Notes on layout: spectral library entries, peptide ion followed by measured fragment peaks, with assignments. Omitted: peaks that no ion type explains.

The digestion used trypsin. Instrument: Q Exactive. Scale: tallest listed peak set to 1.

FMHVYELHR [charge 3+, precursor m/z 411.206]
m/z:86.097 rel:0.381 assignment:immonium L/I
m/z:102.055 rel:0.161 assignment:immonium E
m/z:104.053 rel:0.096 assignment:immonium M
m/z:110.072 rel:0.885 assignment:immonium H
m/z:112.087 rel:0.035 assignment:immonium R-NH3
m/z:120.081 rel:1.000 assignment:immonium F
m/z:136.076 rel:0.594 assignment:immonium Y
m/z:156.593 rel:0.081 assignment:y2++
m/z:175.119 rel:0.456 assignment:y1
m/z:209.140 rel:0.371 assignment:internal-HV-CO
m/z:213.134 rel:0.067 assignment:y3++
m/z:235.144 rel:0.235 assignment:internal-VY-CO
m/z:237.134 rel:0.251 assignment:internal-HV
m/z:241.112 rel:0.061 assignment:internal-MH-CO
m/z:251.121 rel:0.217 assignment:a2
m/z:251.150 rel:0.059 assignment:internal-LH
m/z:263.138 rel:0.049 assignment:internal-VY
m/z:269.106 rel:0.275 assignment:internal-MH
m/z:294.166 rel:0.034 assignment:y2-H2O
m/z:295.149 rel:0.062 assignment:y2-NH3
m/z:312.177 rel:0.317 assignment:y2
m/z:318.502 rel:0.071 assignment:y7+++
m/z:359.188 rel:0.017 assignment:y5++
m/z:362.183 rel:0.019 assignment:y8+++
m/z:368.175 rel:0.093 assignment:internal-MHV
m/z:398.164 rel:0.042 assignment:b3-H2O
m/z:400.199 rel:0.043 assignment:internal-HVY
m/z:408.719 rel:0.018 assignment:y6++
m/z:416.175 rel:0.172 assignment:b3
m/z:425.262 rel:0.204 assignment:y3
m/z:477.249 rel:0.102 assignment:y7++
m/z:515.246 rel:0.045 assignment:b4
m/z:536.291 rel:0.057 assignment:y4-H2O
m/z:542.770 rel:0.016 assignment:y8++
m/z:554.303 rel:0.163 assignment:y4
m/z:678.307 rel:0.018 assignment:b5
m/z:700.346 rel:0.019 assignment:y5-NH3
m/z:717.367 rel:0.361 assignment:y5
m/z:816.436 rel:0.206 assignment:y6
Certainty: near certain, 99%

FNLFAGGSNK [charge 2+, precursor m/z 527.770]
m/z:84.081 rel:0.032 assignment:immonium K-NH3
m/z:86.097 rel:0.210 assignment:immonium L/I
m/z:115.051 rel:0.015 assignment:internal-GG
m/z:120.081 rel:1.000 assignment:immonium F
m/z:129.102 rel:0.171 assignment:y1-H2O
m/z:147.113 rel:0.021 assignment:y1
m/z:200.139 rel:0.025 assignment:internal-NL-CO
m/z:228.134 rel:0.022 assignment:internal-NL
m/z:234.123 rel:0.054 assignment:a2
m/z:244.130 rel:0.054 assignment:y2-NH3
m/z:245.091 rel:0.153 assignment:b2-NH3
m/z:261.156 rel:0.121 assignment:y2
m/z:262.118 rel:0.601 assignment:b2
m/z:330.181 rel:0.142 assignment:y3-H2O
m/z:348.189 rel:0.059 assignment:y3
m/z:358.173 rel:0.028 assignment:b3-NH3
m/z:375.202 rel:0.066 assignment:b3
m/z:405.210 rel:0.029 assignment:y4
m/z:462.231 rel:0.177 assignment:y5
m/z:533.266 rel:0.299 assignment:y6
m/z:680.334 rel:0.148 assignment:y7
Certainty: near certain, 99%

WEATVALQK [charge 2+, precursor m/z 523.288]
m/z:84.045 rel:0.042 assignment:immonium E-H2O
m/z:84.081 rel:0.079 assignment:immonium K-NH3
m/z:86.097 rel:0.513 assignment:immonium L/I
m/z:101.071 rel:0.109 assignment:immonium Q
m/z:129.102 rel:0.134 assignment:y1-H2O
m/z:130.086 rel:0.044 assignment:y1-NH3
m/z:147.113 rel:0.148 assignment:y1
m/z:159.092 rel:1.000 assignment:immonium W
m/z:254.150 rel:0.105 assignment:internal-ATV-H2O
m/z:257.160 rel:0.143 assignment:y2-H2O
m/z:258.144 rel:0.244 assignment:y2-NH3
m/z:272.161 rel:0.156 assignment:internal-ATV
m/z:275.172 rel:0.190 assignment:y2
m/z:288.134 rel:0.157 assignment:a2
m/z:316.130 rel:0.153 assignment:b2
m/z:343.199 rel:0.093 assignment:internal-ATVA
m/z:388.255 rel:0.158 assignment:y3
m/z:459.290 rel:0.177 assignment:y4
m/z:558.361 rel:0.102 assignment:y5
m/z:659.408 rel:0.115 assignment:y6
m/z:730.445 rel:0.274 assignment:y7
Certainty: near certain, 99%